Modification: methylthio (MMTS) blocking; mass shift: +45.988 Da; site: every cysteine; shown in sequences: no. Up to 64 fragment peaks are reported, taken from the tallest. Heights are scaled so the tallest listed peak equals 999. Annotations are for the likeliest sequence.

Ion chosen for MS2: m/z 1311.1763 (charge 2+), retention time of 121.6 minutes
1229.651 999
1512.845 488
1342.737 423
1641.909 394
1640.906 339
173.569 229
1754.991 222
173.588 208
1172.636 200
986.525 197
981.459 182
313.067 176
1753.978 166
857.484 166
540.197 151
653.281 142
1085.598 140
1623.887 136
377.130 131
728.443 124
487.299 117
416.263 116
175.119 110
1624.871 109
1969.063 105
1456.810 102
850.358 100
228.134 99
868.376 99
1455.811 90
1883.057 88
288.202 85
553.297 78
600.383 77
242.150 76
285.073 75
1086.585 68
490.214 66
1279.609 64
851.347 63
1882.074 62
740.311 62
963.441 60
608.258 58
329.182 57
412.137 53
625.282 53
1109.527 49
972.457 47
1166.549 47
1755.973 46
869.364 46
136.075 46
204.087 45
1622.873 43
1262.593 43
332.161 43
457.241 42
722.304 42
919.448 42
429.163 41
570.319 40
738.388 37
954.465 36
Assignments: 175.12 (y1 +R), 288.20 (y2 +L), 416.26 (y3 +Q), 487.30 (y4 +A), 600.38 (y5 +L), 728.44 (y6 +Q), 857.48 (y7 +E), 986.53 (y8 +E), 1085.60 (y9 +V), 1172.64 (y10 +S), 1229.65 (y11 +G), 1342.74 (y12 +I), 1455.81 (y13 +L), 1512.85 (y14 +G), 1640.91 (y15 +Q), 1753.98 (y16 +I), 1882.07 (y17 +Q), 1969.06 (y18 +S), 313.07 (b2 +YC), 412.14 (b3 +V), 540.20 (b4 +Q), 653.28 (b5 +L), 740.31 (b6 +S), 868.38 (b7 +Q), 981.46 (b8 +I), 1109.53 (b9 +Q), 1166.55 (b10 +G), 1279.61 (b11 +L), 1622.87 (y15-H2O), 1623.89 (y15-NH3), 722.30 (b6-H2O), 850.36 (b7-H2O), 851.35 (b7-NH3), 963.44 (b8-H2O), 1262.59 (b11-NH3), 285.07 (a2), 625.28 (a5), 228.13 (internal-VQ), 242.15 (internal-QL), 329.18 (internal-QLS), 377.13 (internal-CVQ), 457.24 (internal-QLSQ), 490.21 (internal-CVQL), 136.08 (Y immonium), 1456.81 (y13 iso1), 1641.91 (y15 iso1), 1754.99 (y16 iso1)
Putative peptide: YCVQLSQIQGLIGSVEEQLAQLR
Estimated confidence: confident
Alternative assignments: none in contention
Formula: C113H189N31O36S2
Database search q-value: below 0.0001
Observed mass: 2620.338 Da

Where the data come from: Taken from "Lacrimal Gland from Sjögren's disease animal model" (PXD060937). organism=Mus musculus. Experimental condition: material: lacrimal gland; strain: NOR/LtJ (NOD-derived); health: Sjögren's disease model (dry eye); time: 38 weeks of age; extract: urea lysate, S-Trap tryptic digest. Proteins were proteolysed with trypsin. Which instrument and fragmentation? Orbitrap Fusion ETD and HCD.